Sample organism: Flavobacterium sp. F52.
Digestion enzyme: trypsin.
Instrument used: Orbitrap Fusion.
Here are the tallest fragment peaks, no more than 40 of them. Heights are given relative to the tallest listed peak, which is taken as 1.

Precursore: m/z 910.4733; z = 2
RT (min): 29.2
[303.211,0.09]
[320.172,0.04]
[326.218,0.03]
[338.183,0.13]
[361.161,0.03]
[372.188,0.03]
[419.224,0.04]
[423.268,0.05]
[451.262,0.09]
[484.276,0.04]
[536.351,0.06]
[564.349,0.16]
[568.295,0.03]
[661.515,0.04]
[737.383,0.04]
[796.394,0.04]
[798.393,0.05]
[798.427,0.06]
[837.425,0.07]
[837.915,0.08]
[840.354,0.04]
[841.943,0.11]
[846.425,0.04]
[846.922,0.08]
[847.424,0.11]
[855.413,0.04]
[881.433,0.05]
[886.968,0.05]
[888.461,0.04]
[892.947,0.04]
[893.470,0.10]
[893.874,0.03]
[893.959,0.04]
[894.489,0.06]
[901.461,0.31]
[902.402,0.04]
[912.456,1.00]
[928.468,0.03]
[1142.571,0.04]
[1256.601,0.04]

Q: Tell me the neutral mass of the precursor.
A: A neutral mass of 1818.932 Da follows from (m/z − 1.00728) × 2.

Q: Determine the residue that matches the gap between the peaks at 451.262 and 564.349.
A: The match is leucine or isoleucine (L/I): gap 113.087, residue mass 113.084.

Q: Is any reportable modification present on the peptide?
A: No modifications to list.

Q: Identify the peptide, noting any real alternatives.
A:
* HSLLLNNTFNTFDRK	confident, 99%

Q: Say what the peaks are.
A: 303.211 = y2 +RK, 1142.571 = y9, 1256.601 = y10 +N, 798.427 = y13++ +LLL, 841.943 = y14++ +S, 338.183 = b3 +HSL, 451.262 = b4 +L, 564.349 = b5 +L, 893.470 = b8 +NNT, 837.425 = b14++, 320.172 = b3-H2O, 423.268 = a4, 536.351 = a5, 901.461 = precursor-H2O++

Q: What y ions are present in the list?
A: y2, y9, y10, y13 and y14.